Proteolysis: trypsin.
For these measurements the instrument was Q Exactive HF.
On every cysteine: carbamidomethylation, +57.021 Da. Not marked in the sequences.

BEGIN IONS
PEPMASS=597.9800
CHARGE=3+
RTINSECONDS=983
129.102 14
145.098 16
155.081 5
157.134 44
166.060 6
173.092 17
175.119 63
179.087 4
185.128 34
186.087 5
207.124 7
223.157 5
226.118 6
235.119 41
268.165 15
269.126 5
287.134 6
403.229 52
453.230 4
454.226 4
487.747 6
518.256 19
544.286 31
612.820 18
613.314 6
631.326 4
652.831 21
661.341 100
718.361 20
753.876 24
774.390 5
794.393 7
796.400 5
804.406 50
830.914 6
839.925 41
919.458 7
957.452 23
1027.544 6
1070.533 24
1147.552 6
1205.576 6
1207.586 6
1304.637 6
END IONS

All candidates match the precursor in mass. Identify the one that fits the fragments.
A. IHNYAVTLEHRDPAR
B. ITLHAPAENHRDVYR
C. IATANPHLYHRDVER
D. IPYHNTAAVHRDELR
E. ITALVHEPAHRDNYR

Result: C, IATANPHLYHRDVER. Matched b and y ions: 2 for A, 2 for B, 12 for C, 2 for D and 3 for E.

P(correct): 99%
Fragment annotation: 145.10 (int. AT-CO), 155.08 (int. AT-H2O), 157.13 (a(2)+), 173.09 (int. AT), 175.12 (y(1)+), 185.13 (b(2)+), 186.09 (int. AN), 207.12 (int. PH-CO), 235.12 (int. PH), 268.17 (b(3)-H2O+), 287.13 (y(2)-NH3+), 403.23 (y(3)+), 454.23 (b(5)-NH3+), 487.75 (y(7)++), 518.26 (y(4)+), 544.29 (y(8)++), 612.82 (y(9)++), 652.83 (y(10)-NH3++), 661.34 (y(10)++), 718.36 (y(11)++), 753.88 (y(12)++), 794.39 (y(6)-NH3+), 804.41 (y(13)++), 830.91 (y(14)-H2O++), 839.93 (y(14)++), 957.45 (y(7)-NH3+), 1070.53 (y(8)-NH3+), 1207.59 (y(9)-NH3+)